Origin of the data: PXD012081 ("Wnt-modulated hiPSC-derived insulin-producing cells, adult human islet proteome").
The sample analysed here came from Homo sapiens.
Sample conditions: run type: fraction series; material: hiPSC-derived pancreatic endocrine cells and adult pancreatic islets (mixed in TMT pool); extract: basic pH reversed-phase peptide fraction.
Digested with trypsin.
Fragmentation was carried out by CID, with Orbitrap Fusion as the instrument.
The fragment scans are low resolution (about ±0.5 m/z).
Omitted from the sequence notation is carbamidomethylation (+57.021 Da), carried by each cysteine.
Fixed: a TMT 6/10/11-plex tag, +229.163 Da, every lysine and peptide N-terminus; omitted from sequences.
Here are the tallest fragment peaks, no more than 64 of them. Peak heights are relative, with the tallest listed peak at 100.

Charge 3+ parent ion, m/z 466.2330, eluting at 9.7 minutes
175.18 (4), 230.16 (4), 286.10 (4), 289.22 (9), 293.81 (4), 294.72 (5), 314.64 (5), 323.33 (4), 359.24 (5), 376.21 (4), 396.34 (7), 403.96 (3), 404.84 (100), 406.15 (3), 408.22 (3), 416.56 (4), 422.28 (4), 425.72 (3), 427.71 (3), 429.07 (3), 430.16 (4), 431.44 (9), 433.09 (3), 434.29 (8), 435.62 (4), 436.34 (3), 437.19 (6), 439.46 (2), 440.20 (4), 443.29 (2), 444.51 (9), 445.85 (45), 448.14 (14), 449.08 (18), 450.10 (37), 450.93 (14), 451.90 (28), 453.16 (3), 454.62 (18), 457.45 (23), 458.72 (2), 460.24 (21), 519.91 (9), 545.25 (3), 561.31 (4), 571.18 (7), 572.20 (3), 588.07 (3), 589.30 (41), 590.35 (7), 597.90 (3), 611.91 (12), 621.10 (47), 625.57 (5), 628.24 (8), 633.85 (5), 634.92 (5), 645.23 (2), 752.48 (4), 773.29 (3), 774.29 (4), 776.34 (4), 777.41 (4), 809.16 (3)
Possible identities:
* ETEYGPCRR - high, 99%
Elemental formula: C55[13C]4H94N17[15N]O19S; Mass error: +0.3 ppm; Cleavages seen: 4 of 8; Measured neutral mass: 1395.677 Da; Residues the ladder does not order: T2-E3, G5-R8
Peaks accounted for: 175.18 is y1 +R | 645.23 is y5 | 404.84 is y6^2+ +Y | 519.91 is y8^2+ +TE | 359.24 is b1 +E | 589.30 is b3 +TE | 752.48 is b4 +Y | 611.91 is b8^2+ | 561.31 is a3 | 590.35 is b3 iso1